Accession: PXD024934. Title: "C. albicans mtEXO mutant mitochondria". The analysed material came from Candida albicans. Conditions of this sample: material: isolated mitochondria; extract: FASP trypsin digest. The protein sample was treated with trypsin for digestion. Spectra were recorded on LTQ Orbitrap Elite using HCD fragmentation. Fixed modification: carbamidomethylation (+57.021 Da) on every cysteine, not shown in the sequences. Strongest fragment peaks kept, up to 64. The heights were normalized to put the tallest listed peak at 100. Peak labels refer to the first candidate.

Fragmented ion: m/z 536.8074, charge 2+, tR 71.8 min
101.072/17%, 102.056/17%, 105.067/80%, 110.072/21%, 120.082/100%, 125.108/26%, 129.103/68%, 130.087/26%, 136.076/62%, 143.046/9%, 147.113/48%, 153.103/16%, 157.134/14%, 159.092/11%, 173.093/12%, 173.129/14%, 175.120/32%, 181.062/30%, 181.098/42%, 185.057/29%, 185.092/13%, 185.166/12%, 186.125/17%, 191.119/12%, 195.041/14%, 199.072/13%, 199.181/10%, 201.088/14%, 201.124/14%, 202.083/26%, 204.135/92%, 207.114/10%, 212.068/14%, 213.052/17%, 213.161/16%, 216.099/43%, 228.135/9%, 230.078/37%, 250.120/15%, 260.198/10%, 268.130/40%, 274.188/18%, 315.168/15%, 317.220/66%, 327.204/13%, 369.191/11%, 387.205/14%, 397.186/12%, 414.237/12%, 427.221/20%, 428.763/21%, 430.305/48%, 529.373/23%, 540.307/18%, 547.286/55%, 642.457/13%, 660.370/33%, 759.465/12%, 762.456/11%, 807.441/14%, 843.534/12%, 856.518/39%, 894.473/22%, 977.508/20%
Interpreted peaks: 129.10 y1-H2O+, 130.09 y1-NH3+, 147.11 y1+, 186.13 y2-H2O+, 202.08 a2+, 204.14 y2+, 212.07 b2-H2O+, 213.05 b2-NH3+, 230.08 b2+, 315.17 internal SNL, 317.22 y3+, 327.20 internal NLV, 414.24 internal SNLV, 430.31 y4+, 529.37 y5+, 642.46 y6+, 843.53 y8+
Candidate peptides:
- DNSNLVILGK, probability 0.99
PTMs: none; Precursor mass error: +7.3 ppm; Share of listed intensity explained: 33%; Bonds covered: 7 of 9; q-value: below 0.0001; Protein match: Probable electron transfer flavoprotein subunit beta (CAALFM_CR09510CA, A0A1D8PTZ6); Location: 119-128; Residues whose order the peaks leave open: D1-N2, S3-N4